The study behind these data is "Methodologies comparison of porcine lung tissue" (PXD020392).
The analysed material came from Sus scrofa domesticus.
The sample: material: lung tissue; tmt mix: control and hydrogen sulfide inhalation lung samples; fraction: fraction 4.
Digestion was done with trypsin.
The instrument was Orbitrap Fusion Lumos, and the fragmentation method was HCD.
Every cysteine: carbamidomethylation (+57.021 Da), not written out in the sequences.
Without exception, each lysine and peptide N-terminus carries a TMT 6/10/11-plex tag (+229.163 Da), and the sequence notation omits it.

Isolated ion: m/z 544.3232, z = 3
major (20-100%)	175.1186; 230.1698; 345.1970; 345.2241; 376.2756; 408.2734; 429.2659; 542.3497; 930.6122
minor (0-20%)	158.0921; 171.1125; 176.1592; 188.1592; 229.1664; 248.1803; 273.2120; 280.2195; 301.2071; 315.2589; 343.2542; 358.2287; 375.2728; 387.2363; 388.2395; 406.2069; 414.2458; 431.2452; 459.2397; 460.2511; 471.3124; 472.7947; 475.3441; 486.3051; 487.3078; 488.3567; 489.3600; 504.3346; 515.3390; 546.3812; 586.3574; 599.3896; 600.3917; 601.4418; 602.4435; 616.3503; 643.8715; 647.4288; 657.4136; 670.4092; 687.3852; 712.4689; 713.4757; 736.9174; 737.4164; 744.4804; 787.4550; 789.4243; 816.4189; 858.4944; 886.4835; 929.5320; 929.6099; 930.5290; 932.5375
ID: QALQTDPTAVK isolated at M+1
Assignment confidence: good, 85%
Mods: only the fixed ones
Molecular formula: C66[13C]8H126N16[15N]2O22
Intensity explained: 35%
Bonds covered: 9 of 10
Neutral mass: 1629.948 Da (M+1 peak)
Ion assignments: 230.1698 is whole tag | 358.2287 is b1 | 376.2756 is y1 | 429.2659 is b2 | 475.3441 is y2 | 542.3497 is b3 | 546.3812 is y3 | 647.4288 is y4 | 670.4092 is b4 | 744.4804 is y5 | 886.4835 is b6